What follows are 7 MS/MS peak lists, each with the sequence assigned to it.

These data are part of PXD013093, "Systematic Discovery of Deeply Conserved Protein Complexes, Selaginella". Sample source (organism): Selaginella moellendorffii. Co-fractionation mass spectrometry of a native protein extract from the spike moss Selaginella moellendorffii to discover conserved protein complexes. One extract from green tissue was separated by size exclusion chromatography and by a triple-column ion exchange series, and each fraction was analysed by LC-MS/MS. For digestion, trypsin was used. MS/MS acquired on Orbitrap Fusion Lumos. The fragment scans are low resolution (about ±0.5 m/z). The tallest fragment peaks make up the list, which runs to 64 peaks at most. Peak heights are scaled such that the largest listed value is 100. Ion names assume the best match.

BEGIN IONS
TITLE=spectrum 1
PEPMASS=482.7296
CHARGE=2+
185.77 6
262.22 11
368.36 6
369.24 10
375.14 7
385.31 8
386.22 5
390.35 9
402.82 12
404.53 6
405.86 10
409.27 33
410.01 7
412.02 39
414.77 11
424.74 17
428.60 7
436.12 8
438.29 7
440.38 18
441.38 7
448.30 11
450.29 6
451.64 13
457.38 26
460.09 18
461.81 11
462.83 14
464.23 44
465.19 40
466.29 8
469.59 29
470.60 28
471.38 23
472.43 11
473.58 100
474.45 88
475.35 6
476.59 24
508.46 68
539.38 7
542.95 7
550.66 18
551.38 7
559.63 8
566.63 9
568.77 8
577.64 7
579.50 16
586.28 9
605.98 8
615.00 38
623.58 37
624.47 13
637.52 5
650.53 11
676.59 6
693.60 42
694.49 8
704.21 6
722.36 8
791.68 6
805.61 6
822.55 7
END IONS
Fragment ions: y2 = 262.22 | y3 = 409.27 | y4 = 508.46 | y5 = 579.50 | y6 = 693.60 | y7 = 822.55 | y7²⁺ = 412.02 | b5 = 457.38 | y7-NH3 = 805.61 | b4-H2O = 368.36 | b4-NH3 = 369.24 | b5-NH3 = 440.38 | b6-NH3 = 539.38 | precursor-H2O²⁺ = 473.58 | b5-NH3 13C = 441.38 | y6 13C = 694.49
Sequences that fit: {"AAENAVM[+15.9949]SR": "99%"}

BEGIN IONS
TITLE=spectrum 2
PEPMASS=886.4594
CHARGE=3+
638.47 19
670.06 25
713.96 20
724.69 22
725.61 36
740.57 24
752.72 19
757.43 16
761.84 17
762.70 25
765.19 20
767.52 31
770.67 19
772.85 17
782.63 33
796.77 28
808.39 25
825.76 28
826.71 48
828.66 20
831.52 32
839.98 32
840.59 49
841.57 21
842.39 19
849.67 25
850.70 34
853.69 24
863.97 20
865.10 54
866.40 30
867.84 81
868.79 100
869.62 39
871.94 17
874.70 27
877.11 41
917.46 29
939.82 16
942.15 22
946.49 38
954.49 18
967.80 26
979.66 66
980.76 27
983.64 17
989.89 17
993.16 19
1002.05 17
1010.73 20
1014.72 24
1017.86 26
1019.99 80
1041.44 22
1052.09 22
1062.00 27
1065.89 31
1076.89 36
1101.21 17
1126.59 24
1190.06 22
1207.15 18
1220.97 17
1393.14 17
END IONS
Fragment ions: y5 = 638.47 | y6 = 725.61 | y7 = 826.71 | y8 = 939.82 | y14²⁺ = 782.63 | y15²⁺ = 839.98 | y17²⁺ = 946.49 | y18²⁺ = 1019.99 | b6 = 767.52 | b8 = 979.66 | y9 or b18²⁺ = 1010.73 | b8 13C = 980.76
Sequences that fit: {"DYEVLFLVDPIDEVALTSLQSYK": "90%"}

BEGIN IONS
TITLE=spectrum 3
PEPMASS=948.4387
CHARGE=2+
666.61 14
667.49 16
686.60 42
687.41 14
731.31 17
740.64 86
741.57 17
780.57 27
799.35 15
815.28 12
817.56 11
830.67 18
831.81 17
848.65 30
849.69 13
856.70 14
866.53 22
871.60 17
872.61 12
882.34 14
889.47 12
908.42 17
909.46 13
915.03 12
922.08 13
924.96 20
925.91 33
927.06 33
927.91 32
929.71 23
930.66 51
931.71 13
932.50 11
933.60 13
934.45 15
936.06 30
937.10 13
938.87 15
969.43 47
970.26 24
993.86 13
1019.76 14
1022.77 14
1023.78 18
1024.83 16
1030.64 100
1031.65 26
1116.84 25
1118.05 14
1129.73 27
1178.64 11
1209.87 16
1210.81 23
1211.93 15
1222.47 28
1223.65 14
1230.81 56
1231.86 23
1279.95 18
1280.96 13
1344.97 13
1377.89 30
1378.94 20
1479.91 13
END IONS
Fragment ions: y5 = 667.49 | y6 = 780.57 | y8 = 1030.64 | y9 = 1129.73 | y10 = 1230.81 | y11 = 1377.89 | b7 = 666.61 | b9 = 866.53 | b11 = 1116.84 | b13 = 1344.97 | b9-H2O = 848.65 | b9-H2O 13C = 849.69 | y8 13C = 1031.65 | y10 13C = 1231.86 | y11 13C = 1378.94
Sequences that fit: {"SSSSGLFTVSYLDDDFR": "99%"}

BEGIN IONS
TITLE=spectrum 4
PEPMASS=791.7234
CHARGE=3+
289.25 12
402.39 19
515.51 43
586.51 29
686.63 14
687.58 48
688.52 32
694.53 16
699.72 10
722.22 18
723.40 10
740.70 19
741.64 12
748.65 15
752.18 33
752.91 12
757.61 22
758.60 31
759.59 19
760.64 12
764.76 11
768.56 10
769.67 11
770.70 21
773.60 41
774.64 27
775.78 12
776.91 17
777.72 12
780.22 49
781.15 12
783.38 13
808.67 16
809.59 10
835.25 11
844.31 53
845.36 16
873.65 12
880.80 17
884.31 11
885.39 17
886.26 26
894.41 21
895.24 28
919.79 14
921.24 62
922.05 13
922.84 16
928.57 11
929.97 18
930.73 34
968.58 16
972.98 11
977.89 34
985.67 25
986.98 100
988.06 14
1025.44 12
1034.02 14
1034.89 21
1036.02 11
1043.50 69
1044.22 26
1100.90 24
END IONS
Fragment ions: y2 = 289.25 | y3 = 402.39 | y4 = 515.51 | y5 = 586.51 | y6 = 687.58 | y7 = 758.60 | y13²⁺ = 780.22 | b12²⁺ = 694.53 | b13²⁺ = 752.18 | b14²⁺ = 808.67 | b15²⁺ = 844.31 | b17²⁺ = 929.97 | b17-H2O²⁺ = 921.24 | y7 13C = 759.59
Sequences that fit: {"AEGHYAVSDYFFDLATALLNR": "99%"}

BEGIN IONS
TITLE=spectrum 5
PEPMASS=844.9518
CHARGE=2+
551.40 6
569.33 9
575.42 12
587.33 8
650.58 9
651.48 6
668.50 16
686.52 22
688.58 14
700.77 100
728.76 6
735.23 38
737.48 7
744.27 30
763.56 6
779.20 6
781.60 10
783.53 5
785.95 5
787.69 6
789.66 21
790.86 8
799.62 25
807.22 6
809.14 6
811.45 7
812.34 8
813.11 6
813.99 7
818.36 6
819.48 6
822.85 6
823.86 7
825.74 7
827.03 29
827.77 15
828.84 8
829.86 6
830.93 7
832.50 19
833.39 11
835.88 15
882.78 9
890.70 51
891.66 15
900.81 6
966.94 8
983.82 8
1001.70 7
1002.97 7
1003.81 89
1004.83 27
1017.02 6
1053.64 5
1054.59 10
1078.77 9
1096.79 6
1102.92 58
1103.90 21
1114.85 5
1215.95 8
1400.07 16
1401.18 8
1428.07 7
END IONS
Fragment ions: y5 = 575.42 | y6 = 688.58 | y7 = 789.66 | y8 = 890.70 | y9 = 1003.81 | y10 = 1102.92 | y11 = 1215.95 | y13 = 1400.07 | y13²⁺ = 700.77 | y14²⁺ = 744.27 | y15²⁺ = 787.69 | b6 = 587.33 | b7 = 686.52 | b8 = 799.62 | b9 = 900.81 | b10 = 1001.70 | b11 = 1114.85 | b14 = 1428.07 | y14-H2O²⁺ = 735.23 | b6-H2O = 569.33 | b7-H2O = 668.50 | b8-H2O = 781.60 | b10-H2O = 983.82 | b11-H2O = 1096.79 | y8 13C = 891.66 | y9 13C = 1004.83 | y10 13C = 1103.90 | y13 13C = 1401.18
Sequences that fit: {"DSSPSLVITTLELADK": "99%"}

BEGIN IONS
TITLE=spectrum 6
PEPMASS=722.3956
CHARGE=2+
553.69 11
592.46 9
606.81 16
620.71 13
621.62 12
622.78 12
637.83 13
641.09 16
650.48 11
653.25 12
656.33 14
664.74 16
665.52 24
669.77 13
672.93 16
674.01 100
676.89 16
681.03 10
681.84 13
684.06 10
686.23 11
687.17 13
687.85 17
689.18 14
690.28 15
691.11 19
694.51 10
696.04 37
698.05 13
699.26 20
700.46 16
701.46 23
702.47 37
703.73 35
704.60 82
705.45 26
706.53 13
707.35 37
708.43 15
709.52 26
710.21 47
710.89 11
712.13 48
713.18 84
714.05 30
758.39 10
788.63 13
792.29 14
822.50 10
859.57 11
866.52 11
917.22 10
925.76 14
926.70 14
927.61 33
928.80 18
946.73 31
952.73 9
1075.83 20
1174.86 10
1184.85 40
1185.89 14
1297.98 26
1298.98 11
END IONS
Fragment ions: y6 = 788.63 | y7 = 859.57 | y8 = 946.73 | y9 = 1075.83 | y10 = 1174.86 | y11²⁺ = 637.83 | b9 = 926.70 | b11 = 1184.85 | b12 = 1297.98 | precursor-H2O²⁺ = 713.18 | b11 13C = 1185.89 | b12 13C = 1298.98
Sequences that fit: {"VAVVESANREELK": "99%"}

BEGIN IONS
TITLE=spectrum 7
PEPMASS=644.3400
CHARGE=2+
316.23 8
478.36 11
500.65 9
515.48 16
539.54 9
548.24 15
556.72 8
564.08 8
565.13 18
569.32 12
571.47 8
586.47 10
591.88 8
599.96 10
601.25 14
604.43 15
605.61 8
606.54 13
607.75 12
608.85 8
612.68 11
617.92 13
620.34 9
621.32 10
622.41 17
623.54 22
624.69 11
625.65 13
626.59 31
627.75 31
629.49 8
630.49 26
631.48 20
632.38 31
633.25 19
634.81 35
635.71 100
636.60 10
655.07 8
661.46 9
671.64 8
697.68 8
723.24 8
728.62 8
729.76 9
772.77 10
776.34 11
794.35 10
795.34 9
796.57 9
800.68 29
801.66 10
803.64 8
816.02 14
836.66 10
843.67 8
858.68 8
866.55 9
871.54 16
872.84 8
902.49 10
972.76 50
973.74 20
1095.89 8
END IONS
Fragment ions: y5 = 515.48 | y6 = 630.49 | y8 = 800.68 | y9 = 871.54 | y10 = 972.76 | b2 = 316.23 | precursor-H2O²⁺ = 635.71 | y8 13C = 801.66 | y10 13C = 973.74
Sequences that fit: {"WETAGLDGAVLR": "90%"}